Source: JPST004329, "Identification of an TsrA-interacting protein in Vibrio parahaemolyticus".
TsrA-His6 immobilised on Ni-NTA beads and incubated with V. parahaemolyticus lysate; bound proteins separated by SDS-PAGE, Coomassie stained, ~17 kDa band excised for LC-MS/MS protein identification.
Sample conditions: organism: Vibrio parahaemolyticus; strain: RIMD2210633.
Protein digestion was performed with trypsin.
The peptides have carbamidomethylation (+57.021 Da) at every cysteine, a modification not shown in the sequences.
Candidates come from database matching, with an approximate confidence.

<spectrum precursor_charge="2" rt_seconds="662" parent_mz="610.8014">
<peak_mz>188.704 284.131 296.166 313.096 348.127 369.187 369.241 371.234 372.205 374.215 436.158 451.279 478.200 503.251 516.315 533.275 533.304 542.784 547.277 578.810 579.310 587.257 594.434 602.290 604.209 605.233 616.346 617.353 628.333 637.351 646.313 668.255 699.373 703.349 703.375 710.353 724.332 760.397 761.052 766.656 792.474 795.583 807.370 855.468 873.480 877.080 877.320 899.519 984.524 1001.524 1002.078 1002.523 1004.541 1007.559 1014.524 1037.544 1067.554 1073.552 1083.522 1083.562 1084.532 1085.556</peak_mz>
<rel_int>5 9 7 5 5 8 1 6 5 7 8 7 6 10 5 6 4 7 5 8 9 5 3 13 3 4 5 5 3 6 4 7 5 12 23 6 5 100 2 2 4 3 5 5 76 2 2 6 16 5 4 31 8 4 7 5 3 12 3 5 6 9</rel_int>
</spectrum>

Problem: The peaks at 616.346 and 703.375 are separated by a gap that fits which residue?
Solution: The observed gap, 87.029, agrees with the residue mass of serine (S), 87.032.

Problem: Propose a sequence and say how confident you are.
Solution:
#1 M[+15.9949]AELGSLEQAR	0.99

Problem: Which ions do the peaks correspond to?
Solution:
| m/z | ion |
|---|---|
| 374.22 | y3 +QAR |
| 616.35 | y5 +LE |
| 703.38 | y6 +S |
| 760.40 | y7 +G |
| 873.48 | y8 +L |
| 1002.52 | y9 +E |
| 1073.55 | y10 +A |
| 348.13 | b3 +M[+15.9949]AE |
| 855.47 | y8-H2O |
| 602.29 | precursor-NH3^2+ |

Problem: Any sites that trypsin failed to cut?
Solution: Count: 0.

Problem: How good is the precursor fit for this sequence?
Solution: Theoretical m/z = 610.8006, thus error = +1.3 ppm.

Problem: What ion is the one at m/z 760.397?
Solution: It is y7 at m/z 760.397: the last 7 residues (GSLEQAR), charge 1+.

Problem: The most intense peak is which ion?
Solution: m/z 760.397, ion y7, the last 7 residues (GSLEQAR), charge 1+.